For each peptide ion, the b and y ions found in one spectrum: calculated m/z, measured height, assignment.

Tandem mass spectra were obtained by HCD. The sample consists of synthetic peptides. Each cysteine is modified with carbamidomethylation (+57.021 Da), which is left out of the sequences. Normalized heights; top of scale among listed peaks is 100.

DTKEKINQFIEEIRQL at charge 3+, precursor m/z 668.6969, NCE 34
132.102	33	y1
173.092	3	b3^2
217.082	10	b2
345.177	4	b3
416.262	17	y3
474.219	12	b4
529.346	35	y4
552.788	6	b9^2
658.388	31	y5
715.398	9	b6
787.431	100	y6
830.457	5	y13^2
894.504	6	y14^2
900.515	51	y7
957.500	6	b8
1047.583	18	y8

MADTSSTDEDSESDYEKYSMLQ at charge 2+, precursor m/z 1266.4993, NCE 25
147.076	62	y1
203.085	14	b2
260.160	100	y2
318.112	29	b3
391.201	16	y3
419.159	32	b4
478.233	17	y4
506.192	27	b5
593.224	9	b6
641.296	20	y5
694.271	10	b7
769.391	56	y6
809.298	22	b8
898.434	28	y7
938.341	18	b9
970.391	5	y16^2
1053.368	46	b10
1057.423	6	y18^2
1061.497	28	y8
1071.402	20	b19^2
1107.947	6	y19^2
1136.923	13	b20^2
1140.400	9	b11
1176.524	20	y9
1193.465	19	b21^2
1263.556	54	y10
1269.442	15	b12
1356.474	6	b13
1392.599	13	y11
1471.501	9	b14
1479.631	29	y12
1594.658	21	y13
1723.700	18	y14
1763.607	10	b16
1838.727	21	y15
1939.775	15	y16

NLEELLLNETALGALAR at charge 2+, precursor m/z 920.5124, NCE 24
175.119	12	y1
228.134	23	b2
246.156	13	y2
357.177	16	b3
359.240	20	y3
430.277	11	y4
486.219	40	b4
487.299	45	y5
599.304	51	b5
600.383	20	y6
671.420	17	y7
712.388	54	b6
772.468	34	y8
806.949	6	y15^2
825.472	20	b7
901.510	28	y9
939.515	9	b8
1015.553	100	y10
1068.557	14	b9
1128.637	94	y11
1240.642	9	b11
1241.721	60	y12
1354.805	20	y13
1483.848	18	y14
1612.891	9	y15

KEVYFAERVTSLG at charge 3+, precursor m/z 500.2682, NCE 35
189.123	87	y2
258.145	47	b2
276.155	4	y3
357.213	83	b3
512.267	65	b8^2
520.277	77	b4
561.801	29	b9^2
612.325	64	b10^2
632.373	7	y6
655.841	100	b11^2
667.345	35	b5
712.383	5	b12^2
738.382	10	b6
761.415	16	y7
832.452	14	y8
867.425	12	b7
979.521	3	y9
1023.526	5	b8
1310.674	3	b11

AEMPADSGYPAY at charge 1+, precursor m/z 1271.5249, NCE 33
182.081	5	y1
201.087	29	b2
253.118	12	y2
332.127	15	b3
350.171	100	y3
429.180	8	b4
500.217	6	b5
513.234	17	y4
615.244	3	b6
702.276	7	b7
759.298	23	b8
922.361	14	b9
940.405	7	y9

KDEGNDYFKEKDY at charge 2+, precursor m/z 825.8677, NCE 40
182.081	20	y1
244.129	92	b2
297.108	18	y2
373.172	82	b3
425.203	100	y3
430.193	13	b4
544.236	19	b5
554.246	29	y4
554.253	29	y8^2
613.770	7	b10^2
659.263	56	b6
682.341	44	y5
822.326	25	b7
829.409	21	y6
969.395	18	b8
992.472	10	y7
1097.490	12	b9
1226.532	11	b10

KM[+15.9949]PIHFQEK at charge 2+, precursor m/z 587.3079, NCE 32
147.113	88	y1
276.138	12	b2
523.260	23	y8^2
551.282	21	y4
623.333	12	b5
688.341	19	y5
770.402	19	b6
898.478	100	y7

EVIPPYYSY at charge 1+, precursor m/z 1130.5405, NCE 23
229.118	1	b2
342.202	1	b3
439.255	1	b4
536.308	1	b5
692.293	1	y5
699.371	2	b6
789.345	100	y6
862.435	9	b7
902.429	8	y7
949.467	3	b8